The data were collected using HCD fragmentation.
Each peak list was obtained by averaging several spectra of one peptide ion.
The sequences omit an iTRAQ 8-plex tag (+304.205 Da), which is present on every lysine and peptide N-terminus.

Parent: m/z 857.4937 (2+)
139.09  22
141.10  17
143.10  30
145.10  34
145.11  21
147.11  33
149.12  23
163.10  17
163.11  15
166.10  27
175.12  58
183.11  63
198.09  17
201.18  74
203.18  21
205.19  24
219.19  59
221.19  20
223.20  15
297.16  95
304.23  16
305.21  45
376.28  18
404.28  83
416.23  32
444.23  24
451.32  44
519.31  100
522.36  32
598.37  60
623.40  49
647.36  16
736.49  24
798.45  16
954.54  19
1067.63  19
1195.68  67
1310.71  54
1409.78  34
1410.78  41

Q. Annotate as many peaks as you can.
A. {"175.12": "y1+", "598.37": "y5+", "798.45": "y7+", "954.54": "y9+", "1067.63": "y10+", "1195.68": "y11+", "1310.71": "y12+", "404.28": "b1+", "519.31": "b2+", "647.36": "b3+", "376.28": "a1+", "305.21": "intact tag"}

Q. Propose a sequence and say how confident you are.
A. VN[Deamidated]QLGVAEPVVQR
How sure: 0.99